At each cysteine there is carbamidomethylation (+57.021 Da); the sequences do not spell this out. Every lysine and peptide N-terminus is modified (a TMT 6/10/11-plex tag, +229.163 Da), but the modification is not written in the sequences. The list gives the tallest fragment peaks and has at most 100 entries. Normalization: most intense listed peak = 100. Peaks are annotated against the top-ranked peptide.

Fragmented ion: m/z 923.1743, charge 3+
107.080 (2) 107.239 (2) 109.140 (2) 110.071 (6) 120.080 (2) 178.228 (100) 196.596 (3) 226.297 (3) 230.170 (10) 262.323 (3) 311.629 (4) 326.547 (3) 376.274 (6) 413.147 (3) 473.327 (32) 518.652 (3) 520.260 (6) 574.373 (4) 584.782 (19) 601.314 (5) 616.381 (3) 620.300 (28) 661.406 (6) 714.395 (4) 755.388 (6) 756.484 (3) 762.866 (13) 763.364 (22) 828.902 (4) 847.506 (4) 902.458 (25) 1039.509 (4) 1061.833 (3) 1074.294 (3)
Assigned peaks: y1 +K (376.274), y2 +P (473.327), y3 +T (574.373), y4 +S (661.406), y6 +SV (847.506), b4 (601.314), b6 +PG (755.388), b7 +F (902.458), b8 +H (1039.509), b8²⁺ (520.260), b9²⁺ +E (584.782), b10²⁺ +A (620.300), b13²⁺ +IGD (762.866), imm H (110.071), imm F (120.080), tag ion (230.170), b13²⁺ 13C (763.364)
Candidate: EGANPGFHEAIGDVLALSVSTPK
Certainty: 99%
Modifications: only the fixed ones
Monoisotopic mass: 2766.4958 Da
Mass error: +1.9 ppm
Explained intensity: 57%
Bonds covered: 12 of 22
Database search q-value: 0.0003
From protein: Angiotensin-converting enzyme (Ace, P47820)
Species: Rattus norvegicus
Order not shown by the fragments: E1-N4, P5-G6, I11-D13, V14-L17, S18-V19

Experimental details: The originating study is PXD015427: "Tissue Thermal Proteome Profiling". The sample was sourced from Rattus norvegicus. Digest: trypsin. The spectra come from Q Exactive, and fragmentation was by HCD.